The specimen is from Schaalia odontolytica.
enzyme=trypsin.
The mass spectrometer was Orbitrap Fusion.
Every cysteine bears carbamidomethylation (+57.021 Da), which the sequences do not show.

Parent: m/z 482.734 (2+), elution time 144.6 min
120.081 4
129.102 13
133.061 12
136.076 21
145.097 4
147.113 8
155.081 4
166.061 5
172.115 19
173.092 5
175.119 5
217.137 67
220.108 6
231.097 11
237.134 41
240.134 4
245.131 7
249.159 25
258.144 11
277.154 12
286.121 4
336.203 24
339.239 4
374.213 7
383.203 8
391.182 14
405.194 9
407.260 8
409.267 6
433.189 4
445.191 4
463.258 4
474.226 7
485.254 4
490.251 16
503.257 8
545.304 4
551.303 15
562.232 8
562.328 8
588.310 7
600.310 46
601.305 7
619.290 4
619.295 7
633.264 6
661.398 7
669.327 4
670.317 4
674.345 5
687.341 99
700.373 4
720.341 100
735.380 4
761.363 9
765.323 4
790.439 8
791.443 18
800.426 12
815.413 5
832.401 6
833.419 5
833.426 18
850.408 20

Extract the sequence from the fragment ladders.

Since the precursor at m/z 482.734 has charge 2+, its neutral mass is 963.453 Da.

We read the y series from the C-terminus, starting from water plus a proton (19.018):
y1 147.113: +128.095 = K
y3 391.182: +244.069 = tentatively D + E, or M(+15.99) + P, order unknown
y4 490.251: +99.069 = V
y5 619.295: +129.044 = E
y6 720.341: +101.046 = T
y7 833.426: +113.085 = L/I
Mass difference, last y ion to MH+: 131.03 = M

Sequence with mass gaps: MLTEV<244.069>K. Read L as L or I.

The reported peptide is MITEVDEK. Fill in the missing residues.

244.069 Da is DE, whose residues add up to 244.070.
Total: 963.458 Da calculated, 963.453 Da from the precursor.

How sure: 0.99
Peak assignments:
mz,ion
129.102,y1-H2O
147.113,y1
217.137,a2
245.131,b2
258.144,y2-H2O
391.182,y3
445.191,int TEVD
474.226,prec-NH3++
490.251,y4
619.295,y5
720.341,y6
815.413,y7-H2O
833.426,y7